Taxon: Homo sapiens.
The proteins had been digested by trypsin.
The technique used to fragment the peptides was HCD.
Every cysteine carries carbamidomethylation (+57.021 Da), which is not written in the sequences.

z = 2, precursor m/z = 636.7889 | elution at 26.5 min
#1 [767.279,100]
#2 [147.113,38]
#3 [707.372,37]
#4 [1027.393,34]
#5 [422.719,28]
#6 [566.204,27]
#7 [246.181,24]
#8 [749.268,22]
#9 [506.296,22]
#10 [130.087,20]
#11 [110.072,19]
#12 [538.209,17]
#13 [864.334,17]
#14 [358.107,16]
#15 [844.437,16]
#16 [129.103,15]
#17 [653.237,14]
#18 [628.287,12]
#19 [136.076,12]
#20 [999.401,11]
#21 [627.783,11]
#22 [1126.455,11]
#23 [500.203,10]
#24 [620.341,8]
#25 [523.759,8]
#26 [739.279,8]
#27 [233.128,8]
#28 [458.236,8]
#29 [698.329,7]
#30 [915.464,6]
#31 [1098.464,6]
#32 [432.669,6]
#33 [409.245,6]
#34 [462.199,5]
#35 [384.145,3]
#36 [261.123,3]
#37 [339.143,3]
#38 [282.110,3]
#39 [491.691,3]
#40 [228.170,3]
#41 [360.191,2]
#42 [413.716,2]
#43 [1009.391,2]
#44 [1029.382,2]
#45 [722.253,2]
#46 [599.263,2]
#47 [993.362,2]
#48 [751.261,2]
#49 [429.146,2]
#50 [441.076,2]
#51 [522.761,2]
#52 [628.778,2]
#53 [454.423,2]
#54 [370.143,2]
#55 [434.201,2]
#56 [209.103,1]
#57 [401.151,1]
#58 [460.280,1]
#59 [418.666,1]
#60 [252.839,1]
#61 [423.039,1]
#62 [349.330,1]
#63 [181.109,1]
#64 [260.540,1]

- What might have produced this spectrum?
  1. (-17.03)-QDMAHSNPYVK - 0.99

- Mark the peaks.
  [(767.279, "b7+"), (147.113, "y1+"), (707.372, "y6+"), (1027.393, "b9+"), (422.719, "y7++"), (566.204, "b5+"), (246.181, "y2+"), (749.268, "b7-H2O+"), (506.296, "y4+"), (130.087, "y1-NH3+"), (110.072, "imm H"), (538.209, "a5+"), (864.334, "b8+"), (358.107, "b3+"), (844.437, "y7+"), (129.103, "y1-H2O+"), (653.237, "b6+"), (628.287, "precursor-H2O++ M+1"), (136.076, "imm Y"), (999.401, "a9+"), (627.783, "precursor-H2O++"), (1126.455, "b10+"), (620.341, "y5+"), (523.759, "y9++"), (739.279, "a7+"), (233.128, "int(PY-CO)"), (458.236, "y8++"), (915.464, "y8+"), (1098.464, "a10+"), (432.669, "b8++"), (409.245, "y3+"), (462.199, "int(SNPY)"), (384.145, "b7++"), (261.123, "int(PY)"), (339.143, "int(HSN)"), (228.170, "y2-H2O+"), (360.191, "int(PYV)"), (413.716, "y7-H2O++"), (1009.391, "b9-H2O+"), (429.146, "b4+"), (209.103, "int(AH)"), (401.151, "a4+"), (181.109, "int(AH-CO)")]

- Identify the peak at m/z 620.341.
  m/z 620.341 = y5+; the last 5 residues (NPYVK), charge 1+.